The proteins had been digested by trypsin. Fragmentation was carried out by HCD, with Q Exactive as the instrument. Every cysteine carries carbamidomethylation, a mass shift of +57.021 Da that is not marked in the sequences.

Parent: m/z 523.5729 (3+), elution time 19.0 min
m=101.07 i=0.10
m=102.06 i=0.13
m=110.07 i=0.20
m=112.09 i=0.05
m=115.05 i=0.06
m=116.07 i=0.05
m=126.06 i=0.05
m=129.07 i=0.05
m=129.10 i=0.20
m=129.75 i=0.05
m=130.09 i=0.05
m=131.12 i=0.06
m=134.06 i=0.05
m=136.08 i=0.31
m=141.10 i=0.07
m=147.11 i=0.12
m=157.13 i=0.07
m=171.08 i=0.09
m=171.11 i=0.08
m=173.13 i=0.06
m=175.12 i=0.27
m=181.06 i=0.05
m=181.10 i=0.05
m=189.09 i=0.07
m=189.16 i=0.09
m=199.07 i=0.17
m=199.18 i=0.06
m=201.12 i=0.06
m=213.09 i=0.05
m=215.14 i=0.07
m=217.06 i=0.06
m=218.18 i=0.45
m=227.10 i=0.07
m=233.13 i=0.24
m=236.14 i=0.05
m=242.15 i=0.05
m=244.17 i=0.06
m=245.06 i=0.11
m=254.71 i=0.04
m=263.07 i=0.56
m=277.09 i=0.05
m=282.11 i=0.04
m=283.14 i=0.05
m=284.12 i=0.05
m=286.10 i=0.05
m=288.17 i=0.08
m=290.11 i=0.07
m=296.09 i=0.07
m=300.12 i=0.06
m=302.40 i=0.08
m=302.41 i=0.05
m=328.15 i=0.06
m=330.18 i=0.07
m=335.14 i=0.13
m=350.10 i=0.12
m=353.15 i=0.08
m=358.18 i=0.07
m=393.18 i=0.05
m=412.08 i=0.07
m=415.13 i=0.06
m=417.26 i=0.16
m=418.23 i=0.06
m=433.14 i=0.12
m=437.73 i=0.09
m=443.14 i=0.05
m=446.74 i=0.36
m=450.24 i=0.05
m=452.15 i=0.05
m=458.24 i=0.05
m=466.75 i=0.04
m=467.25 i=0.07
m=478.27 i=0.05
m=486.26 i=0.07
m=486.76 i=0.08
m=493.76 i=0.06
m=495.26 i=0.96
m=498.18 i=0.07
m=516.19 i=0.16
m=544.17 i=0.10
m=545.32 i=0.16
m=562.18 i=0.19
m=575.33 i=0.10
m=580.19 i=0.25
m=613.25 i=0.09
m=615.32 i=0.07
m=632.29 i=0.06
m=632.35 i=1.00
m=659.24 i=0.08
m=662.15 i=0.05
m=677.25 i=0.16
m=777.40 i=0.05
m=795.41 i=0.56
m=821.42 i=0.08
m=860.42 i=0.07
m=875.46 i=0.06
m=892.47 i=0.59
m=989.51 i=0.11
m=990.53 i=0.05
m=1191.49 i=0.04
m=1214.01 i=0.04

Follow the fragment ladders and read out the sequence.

Precursor neutral mass is 1567.697 Da (m/z 523.5729, charge state 3+).

y ions in order from the C-terminus, measured from water plus a proton (19.018):
y1 175.12: +156.10 = R
y 417.26: +242.14 = maybe E + L/I, or K + N; order not shown
y 545.32: +128.06 = Q
y 632.35: +87.03 = S
y 795.41: +163.06 = Y
y 892.47: +97.06 = P
y 989.51: +97.04 = P
From the final y ion to the full peptide (MH+): 579.19 = residues not identified by this step

b series, N-terminal end first, starting from the mass of a proton (1.007):
b2 263.07: +262.06 = maybe D + M(+15.99), or M + M; order not shown
b3 350.10: +87.03 = S
b5 580.19: +230.09 = maybe E + T, or M + V; order not shown
b6 677.25: +97.06 = P

What the steps support is (262.06 Da)S(230.09 Da)PPYSQ(242.14 Da)R; they leave the rest open.

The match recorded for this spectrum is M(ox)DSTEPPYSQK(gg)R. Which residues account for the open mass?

262.06 Da is M(ox)D, whose residues add up to 262.062.
230.09 Da is TE, whose residues add up to 230.090.
242.14 Da is K(gg), whose residues add up to 242.138.
Its calculated mass is 1567.694 Da, and the precursor gives 1567.697.

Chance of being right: 0.99
Fragment assignments:
101.07	immonium Q
102.06	immonium E
112.09	immonium R-NH3
136.08	immonium Y
171.08	ST-H2O internal
175.12	y1
189.09	ST internal
199.07	b2-CH4SO
227.10	EP internal
245.06	b2-H2O
263.07	b2
286.10	b3-CH4SO
328.15	TEP internal
350.10	b3
358.18	PPY internal
417.26	y2
433.14	b4-H2O
437.73	y6-H2O++
446.74	y6++
458.24	SQK(gg) internal
486.26	y7-H2O++
486.76	y7-H2O++ isotope
495.26	y7++
516.19	b5-CH4SO
545.32	y3
562.18	b5-H2O
580.19	b5
613.25	b6-CH4SO
615.32	y4-NH3
632.35	y4
659.24	b6-H2O
677.25	b6
777.40	y5-H2O
795.41	y5
892.47	y6
989.51	y7